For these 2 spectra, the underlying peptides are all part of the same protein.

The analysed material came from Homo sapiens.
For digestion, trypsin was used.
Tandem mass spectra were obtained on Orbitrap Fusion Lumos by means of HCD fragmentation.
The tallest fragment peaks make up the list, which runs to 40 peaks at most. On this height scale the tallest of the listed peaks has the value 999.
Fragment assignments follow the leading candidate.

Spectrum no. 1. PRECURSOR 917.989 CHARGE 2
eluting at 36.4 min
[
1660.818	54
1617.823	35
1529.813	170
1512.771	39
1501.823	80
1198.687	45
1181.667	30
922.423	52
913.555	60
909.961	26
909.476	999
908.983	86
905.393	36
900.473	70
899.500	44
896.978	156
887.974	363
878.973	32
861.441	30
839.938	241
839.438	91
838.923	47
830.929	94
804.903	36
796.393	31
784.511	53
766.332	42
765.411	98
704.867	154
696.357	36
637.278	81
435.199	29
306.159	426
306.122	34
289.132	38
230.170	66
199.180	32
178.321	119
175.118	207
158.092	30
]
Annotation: 175.118 (y1), 306.159 (y2), 435.199 (y3), 637.278 (y5), 922.423 (y7), 704.867 (y9++), 804.903 (y11++), 861.441 (y12++), 784.511 (b5), 913.555 (b6), 1198.687 (b8), 1529.813 (b11), 765.411 (b11++), 830.929 (b12++), 158.092 (y1-NH3), 289.132 (y2-NH3), 905.393 (y7-NH3), 696.357 (y9-NH3++), 796.393 (y11-NH3++), 1181.667 (b8-NH3), 1512.771 (b11-NH3), 199.180 (a2), 1501.823 (a11), 908.983 (parent-H2O++), 909.476 (parent-NH3++), 230.170 (whole tag)
Putative peptide: LLAEK[TMT6plex]EREMAEMR, probability 99%

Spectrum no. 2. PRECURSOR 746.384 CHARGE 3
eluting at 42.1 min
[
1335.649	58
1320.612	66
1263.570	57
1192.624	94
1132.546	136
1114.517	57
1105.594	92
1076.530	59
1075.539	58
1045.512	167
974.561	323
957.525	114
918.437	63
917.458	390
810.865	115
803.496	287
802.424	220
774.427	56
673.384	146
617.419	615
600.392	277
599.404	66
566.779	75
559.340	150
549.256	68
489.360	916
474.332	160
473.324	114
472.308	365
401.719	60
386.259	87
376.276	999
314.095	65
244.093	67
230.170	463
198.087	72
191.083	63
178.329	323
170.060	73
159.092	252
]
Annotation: 376.276 (y1), 489.360 (y2), 617.419 (y3), 803.496 (y4), 974.561 (y6), 1105.594 (y7), 1192.624 (y8), 472.308 (b2), 559.340 (b3), 673.384 (b4), 802.424 (b5), 401.719 (b5++), 917.458 (b6), 1045.512 (b7), 1132.546 (b8), 566.779 (b8++), 1263.570 (b9), 1320.612 (b10), 810.865 (b12++), 599.404 (y3-H2O), 600.392 (y3-NH3), 957.525 (y6-NH3), 774.427 (a5), 244.093 (int(NE)), 159.092 (Imm-W), 230.170 (whole tag)
Putative peptide: NK[TMT6plex]SNEDQSMGNWQIK[TMT6plex], probability 99%

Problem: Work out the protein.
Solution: Prelamin-A/C (LMNA, P02545).

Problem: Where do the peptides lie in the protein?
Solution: LLAEKEREMAEMR (337-349), NKSNEDQSMGNWQIK (456-470).

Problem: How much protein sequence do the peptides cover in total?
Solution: Sequence coverage is 4% (28 of 664 residues).